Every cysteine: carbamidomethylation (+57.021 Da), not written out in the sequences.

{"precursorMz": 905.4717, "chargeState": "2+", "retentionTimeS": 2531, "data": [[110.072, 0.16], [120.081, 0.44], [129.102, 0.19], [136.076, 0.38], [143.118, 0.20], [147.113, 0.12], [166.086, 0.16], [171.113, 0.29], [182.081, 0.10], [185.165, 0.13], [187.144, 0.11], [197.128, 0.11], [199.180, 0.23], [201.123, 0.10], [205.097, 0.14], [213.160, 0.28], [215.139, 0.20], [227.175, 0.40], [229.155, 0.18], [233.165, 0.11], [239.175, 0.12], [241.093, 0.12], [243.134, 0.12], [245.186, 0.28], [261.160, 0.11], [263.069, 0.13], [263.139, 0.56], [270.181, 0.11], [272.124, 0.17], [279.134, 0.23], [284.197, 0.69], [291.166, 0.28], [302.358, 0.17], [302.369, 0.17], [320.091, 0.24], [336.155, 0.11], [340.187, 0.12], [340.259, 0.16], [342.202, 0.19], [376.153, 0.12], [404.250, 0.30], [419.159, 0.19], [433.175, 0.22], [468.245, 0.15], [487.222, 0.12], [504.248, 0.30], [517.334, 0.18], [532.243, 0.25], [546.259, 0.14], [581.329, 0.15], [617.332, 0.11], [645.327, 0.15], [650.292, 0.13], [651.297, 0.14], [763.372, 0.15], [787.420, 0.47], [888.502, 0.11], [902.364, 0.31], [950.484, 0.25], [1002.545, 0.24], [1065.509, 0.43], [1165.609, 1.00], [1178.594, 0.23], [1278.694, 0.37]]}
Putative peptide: VGDM(+15.99)LIYNEELLLGSK
Confidence in the match: 0.99
Molecular formula: C80H132N18O27S
Calculated monoisotopic mass: 1808.9230 Da
Measured neutral mass: 1808.929 Da
Residues the ladder does not order: V1-D3, E9-L11, G14-S15
Fragment ions: 1165.609 [y10], 284.197 [int LLG], 136.076 [immonium Y], 1278.694 [y11], 504.248 [a5], 404.250 [y4], 291.166 [y3], 532.243 [b5], 320.091 [int GDM(+15.99)], 1002.545 [y9], 433.175 [int GDM(+15.99)L], 419.159 [b4], 129.102 [a2], 517.334 [y5], 272.124 [b3], 340.259 [int LLL], 581.329 [b6-CH4SO], 468.245 [b5-CH4SO], 645.327 [b6], 147.113 [y1], 376.153 [int DM(+15.99)L], 617.332 [a6], 888.502 [y8]

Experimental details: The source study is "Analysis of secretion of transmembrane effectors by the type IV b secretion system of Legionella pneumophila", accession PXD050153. The material is from Legionella pneumophila. Protein cleavage by trypsin. Instrument: Q Exactive; fragmentation: HCD.